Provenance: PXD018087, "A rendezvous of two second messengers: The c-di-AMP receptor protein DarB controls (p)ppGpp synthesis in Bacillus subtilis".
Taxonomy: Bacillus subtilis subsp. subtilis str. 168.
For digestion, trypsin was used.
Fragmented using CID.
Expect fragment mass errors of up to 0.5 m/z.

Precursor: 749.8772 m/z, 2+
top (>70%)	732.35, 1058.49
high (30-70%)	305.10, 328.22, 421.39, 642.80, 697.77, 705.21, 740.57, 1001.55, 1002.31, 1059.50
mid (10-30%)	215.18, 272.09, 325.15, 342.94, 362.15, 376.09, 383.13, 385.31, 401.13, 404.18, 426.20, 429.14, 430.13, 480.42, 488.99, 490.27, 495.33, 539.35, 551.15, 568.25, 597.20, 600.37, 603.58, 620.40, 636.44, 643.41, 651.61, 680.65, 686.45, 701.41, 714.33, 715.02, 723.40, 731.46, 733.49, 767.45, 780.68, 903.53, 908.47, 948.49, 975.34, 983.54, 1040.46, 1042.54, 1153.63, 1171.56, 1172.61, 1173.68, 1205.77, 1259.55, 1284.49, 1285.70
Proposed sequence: TILIGGTEYAGEM[+15.9949]K
Confidence: 99%
PTMs: oxidation on M13 | Formula: C65H107N15O23S | Monoisotopic mass: 1497.7385 Da | Error: +0.9 ppm | Matched intensity: 38% | Bonds covered: 7 of 13 | Protein: Phosphoenolpyruvate carboxykinase (ATP) (pckA, P54418) | Precursor neutral mass: 1497.740 Da
Peak annotations:
y5 551.15
y6 714.33
y9 1001.55
y10 1058.49
y11 1171.56
y12 1284.49
y12++ 642.80
b2 215.18
b3 328.22
b9 948.49
b12 1205.77
y9-H2O 983.54
y10-H2O 1040.46
y11-H2O 1153.63
b8-H2O 767.45
b5-H2O or y4 480.42
precursor-H2O++ 740.57
y10 isotope 1059.50